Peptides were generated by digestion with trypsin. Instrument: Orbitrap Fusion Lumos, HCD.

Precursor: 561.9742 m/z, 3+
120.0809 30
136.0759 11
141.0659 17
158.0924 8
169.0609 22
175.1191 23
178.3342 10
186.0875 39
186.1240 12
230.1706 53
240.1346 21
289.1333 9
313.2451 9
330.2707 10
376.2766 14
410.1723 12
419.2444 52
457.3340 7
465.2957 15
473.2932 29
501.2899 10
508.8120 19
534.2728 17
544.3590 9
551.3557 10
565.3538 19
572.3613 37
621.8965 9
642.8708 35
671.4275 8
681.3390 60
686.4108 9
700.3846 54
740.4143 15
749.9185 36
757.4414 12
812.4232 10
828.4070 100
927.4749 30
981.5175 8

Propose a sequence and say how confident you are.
{"ANVDK(tmt)VFFDLMR": "99%"}

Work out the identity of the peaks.
y6+: 828.4070
y5+: 681.3390
y9++: 700.3846
cleaved tag: 230.1706
y3+: 419.2444
b2+: 186.0875
VDK(tmt) internal: 572.3613
y10++: 749.9185
y8++: 642.8708
y7+: 927.4749
immonium F: 120.0809
DK(tmt) internal: 473.2932
y1+: 175.1191
b2-NH3+: 169.0609
y4+: 534.2728
b5-NH3+: 740.4143
FFD internal: 410.1723
b5+: 757.4414
y2-NH3+: 289.1333
VDK(tmt)V internal: 671.4275
a2+: 158.0924
K(tmt)V internal: 457.3340

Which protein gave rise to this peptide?
Ras-related protein Ral-A (RALA, P11233), residues 162 to 173; it is shared, with other genes numbering 1.